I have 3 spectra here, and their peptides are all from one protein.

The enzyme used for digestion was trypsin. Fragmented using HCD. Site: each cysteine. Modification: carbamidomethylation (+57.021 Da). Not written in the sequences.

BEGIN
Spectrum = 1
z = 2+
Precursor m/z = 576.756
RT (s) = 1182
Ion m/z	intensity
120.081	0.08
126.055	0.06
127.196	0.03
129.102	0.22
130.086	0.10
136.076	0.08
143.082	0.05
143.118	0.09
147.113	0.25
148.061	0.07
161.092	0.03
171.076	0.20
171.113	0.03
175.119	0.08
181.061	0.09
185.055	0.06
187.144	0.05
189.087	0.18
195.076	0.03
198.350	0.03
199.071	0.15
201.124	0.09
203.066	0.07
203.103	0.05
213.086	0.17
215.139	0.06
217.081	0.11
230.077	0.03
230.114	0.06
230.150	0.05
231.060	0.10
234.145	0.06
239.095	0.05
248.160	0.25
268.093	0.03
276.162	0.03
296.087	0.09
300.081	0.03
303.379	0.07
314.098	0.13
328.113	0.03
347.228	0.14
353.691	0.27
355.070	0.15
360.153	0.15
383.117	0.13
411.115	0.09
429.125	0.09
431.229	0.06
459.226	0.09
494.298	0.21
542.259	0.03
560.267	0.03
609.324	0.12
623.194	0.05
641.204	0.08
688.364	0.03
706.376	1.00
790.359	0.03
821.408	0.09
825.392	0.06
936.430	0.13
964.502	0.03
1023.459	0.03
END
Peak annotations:
  147.113 y1
  248.160 y2
  347.228 y3
  494.298 y4
  609.324 y5
  706.376 y6
  353.691 y6(2+)
  821.408 y7
  936.430 y8
  1023.459 y9
  217.081 b2
  129.102 y1-18
  130.086 y1-17
  230.150 y2-18
  688.364 y6-18
  199.071 b2-18
  314.098 b3-18
  429.125 b4-18
  641.204 b6-18
  189.087 a2
  185.055 internal SD-18
  201.124 internal VT
  203.066 internal SD
  213.086 internal DP
  231.060 internal DD
  328.113 internal DDP
  360.153 internal PDF
  459.226 internal PDFV
  560.267 internal PDFVT
  120.081 F immonium
Suggested sequence: ESDDPDFVTK - 99%

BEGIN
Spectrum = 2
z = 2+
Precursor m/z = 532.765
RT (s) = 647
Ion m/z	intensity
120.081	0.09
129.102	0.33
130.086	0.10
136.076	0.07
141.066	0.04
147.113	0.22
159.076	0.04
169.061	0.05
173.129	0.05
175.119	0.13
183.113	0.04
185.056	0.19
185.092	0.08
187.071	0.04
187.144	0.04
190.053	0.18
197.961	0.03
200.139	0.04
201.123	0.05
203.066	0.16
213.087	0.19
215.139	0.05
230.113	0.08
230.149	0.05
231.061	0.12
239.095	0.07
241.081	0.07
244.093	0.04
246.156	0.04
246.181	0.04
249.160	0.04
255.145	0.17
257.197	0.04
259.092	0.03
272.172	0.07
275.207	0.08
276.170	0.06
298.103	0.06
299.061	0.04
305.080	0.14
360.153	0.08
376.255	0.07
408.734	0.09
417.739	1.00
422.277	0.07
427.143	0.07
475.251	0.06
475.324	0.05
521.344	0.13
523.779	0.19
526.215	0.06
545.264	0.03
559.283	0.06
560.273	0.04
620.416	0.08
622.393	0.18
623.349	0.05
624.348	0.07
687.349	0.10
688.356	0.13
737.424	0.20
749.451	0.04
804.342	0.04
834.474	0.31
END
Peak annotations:
  147.113 y1
  275.207 y2
  376.255 y3
  475.324 y4
  622.393 y5
  737.424 y6
  834.474 y7
  417.739 y7(2+)
  475.251 y8(2+)
  231.061 b2
  129.102 y1-18
  130.086 y1-17
  257.197 y2-18
  408.734 y7-18(2+)
  203.066 a2
  173.129 internal VT-28
  183.113 internal VT-18
  185.092 internal DP-28
  201.123 internal VT
  213.087 internal DP
  230.149 internal TK
  360.153 internal PDF
  560.273 internal PDFVT
  120.081 F immonium
Suggested sequence: DDPDFVTKK - 99%

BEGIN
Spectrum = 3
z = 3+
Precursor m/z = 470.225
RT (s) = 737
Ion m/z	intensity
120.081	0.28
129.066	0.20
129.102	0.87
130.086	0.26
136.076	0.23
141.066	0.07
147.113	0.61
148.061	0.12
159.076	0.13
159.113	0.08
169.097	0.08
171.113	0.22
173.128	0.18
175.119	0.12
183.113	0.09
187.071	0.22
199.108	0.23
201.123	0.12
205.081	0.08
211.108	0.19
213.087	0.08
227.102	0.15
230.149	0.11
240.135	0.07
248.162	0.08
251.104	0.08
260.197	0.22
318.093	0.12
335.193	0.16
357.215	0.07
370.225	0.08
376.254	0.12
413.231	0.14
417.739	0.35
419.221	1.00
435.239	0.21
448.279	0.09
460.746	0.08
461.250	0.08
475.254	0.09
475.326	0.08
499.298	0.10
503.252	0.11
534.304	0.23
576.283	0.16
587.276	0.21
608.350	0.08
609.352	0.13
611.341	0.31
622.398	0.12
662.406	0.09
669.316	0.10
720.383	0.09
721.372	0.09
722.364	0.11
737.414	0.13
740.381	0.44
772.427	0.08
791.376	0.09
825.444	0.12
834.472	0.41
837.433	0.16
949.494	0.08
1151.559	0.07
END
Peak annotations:
  147.113 y1
  376.254 y3
  475.326 y4
  622.398 y5
  737.414 y6
  834.472 y7
  417.739 y7(2+)
  949.494 y8
  475.254 y8(2+)
  1151.559 y10
  576.283 y10(2+)
  669.316 y12(2+)
  129.066 b2
  129.102 y1-18
  130.086 y1-17
  318.093 internal SDD
  120.081 F immonium
Suggested sequence: AGESDDPDFVTKK - 98%

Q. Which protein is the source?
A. Uncharacterized protein (AWC38_SpisGene11464, A0A2B4S4H6).

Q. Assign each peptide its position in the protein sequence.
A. AGESDDPDFVTKK (145-157), ESDDPDFVTK (147-156), DDPDFVTKK (149-157).

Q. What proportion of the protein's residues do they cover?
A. 13 of 157 residues covered (8%).